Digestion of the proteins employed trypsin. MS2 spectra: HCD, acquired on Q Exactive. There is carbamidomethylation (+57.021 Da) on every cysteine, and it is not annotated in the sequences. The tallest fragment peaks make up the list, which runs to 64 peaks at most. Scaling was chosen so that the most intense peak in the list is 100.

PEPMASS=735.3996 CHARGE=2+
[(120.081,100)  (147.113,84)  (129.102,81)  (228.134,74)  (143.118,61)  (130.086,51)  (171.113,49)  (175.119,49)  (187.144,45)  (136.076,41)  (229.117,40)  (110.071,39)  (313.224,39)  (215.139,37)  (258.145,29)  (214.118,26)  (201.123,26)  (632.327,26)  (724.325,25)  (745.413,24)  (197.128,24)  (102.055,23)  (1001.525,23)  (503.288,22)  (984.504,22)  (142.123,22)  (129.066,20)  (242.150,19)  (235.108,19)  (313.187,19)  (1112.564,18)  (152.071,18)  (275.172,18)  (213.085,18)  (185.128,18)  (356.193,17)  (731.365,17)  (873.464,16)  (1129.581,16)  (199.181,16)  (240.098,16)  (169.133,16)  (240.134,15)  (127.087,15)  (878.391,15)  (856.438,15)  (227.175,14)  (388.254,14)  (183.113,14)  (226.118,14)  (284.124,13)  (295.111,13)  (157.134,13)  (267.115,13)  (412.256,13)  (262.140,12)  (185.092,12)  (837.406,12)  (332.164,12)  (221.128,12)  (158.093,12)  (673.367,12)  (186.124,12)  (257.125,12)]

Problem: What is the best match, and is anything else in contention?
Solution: IGGLQQQIEDLQK
Confidence in the match: firm
Other possibilities: -

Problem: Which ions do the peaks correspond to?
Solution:
102.055: immonium E
129.102: y1-H2O
130.086: y1-NH3
143.118: a2
147.113: y1
171.113: b2
228.134: b3
258.145: y2-NH3
275.172: y2
356.193: internal GGLQ
388.254: y3
503.288: y4
632.327: y5
745.413: y6
856.438: y7-NH3
873.464: y7
984.504: y8-NH3
1001.525: y8
1112.564: y9-NH3
1129.581: y9

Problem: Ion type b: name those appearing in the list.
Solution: b2 and b3.

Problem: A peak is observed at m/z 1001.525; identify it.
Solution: Identity of m/z 1001.525: y8 - the last 8 residues (QQIEDLQK), charge 1+.

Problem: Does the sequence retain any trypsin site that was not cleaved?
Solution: Zero missed sites.